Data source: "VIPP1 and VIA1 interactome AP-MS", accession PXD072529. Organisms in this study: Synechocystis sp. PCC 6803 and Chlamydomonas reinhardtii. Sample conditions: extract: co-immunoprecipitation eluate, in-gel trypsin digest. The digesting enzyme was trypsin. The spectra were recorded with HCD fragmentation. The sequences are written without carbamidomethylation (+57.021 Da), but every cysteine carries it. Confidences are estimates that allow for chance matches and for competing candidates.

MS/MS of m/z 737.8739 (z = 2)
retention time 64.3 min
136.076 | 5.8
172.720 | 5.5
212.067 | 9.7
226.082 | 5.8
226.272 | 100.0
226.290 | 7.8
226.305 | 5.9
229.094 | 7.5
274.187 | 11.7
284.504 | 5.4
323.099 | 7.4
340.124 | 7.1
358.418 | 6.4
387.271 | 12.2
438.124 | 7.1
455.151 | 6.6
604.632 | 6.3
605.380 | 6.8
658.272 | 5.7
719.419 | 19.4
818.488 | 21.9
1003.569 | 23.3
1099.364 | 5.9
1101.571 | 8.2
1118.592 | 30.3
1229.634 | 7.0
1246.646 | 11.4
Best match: NNQDGQVNAFIVR [99%]
Modified residues: none
Chemical formula: C62H99N21O21
Bond coverage: 8 of 12
Taxon: Chlamydomonas reinhardtii
Annotation: 1118.592 y10, 1003.569 y9, 818.488 y7, 719.419 y6, 387.271 y3, 274.187 y2, 1246.646 y11, 212.067 b2-NH3, 1101.571 y10-NH3, 229.094 b2, 340.124 b3-NH3, 1229.634 y11-NH3, 605.380 y5, 455.151 b4-NH3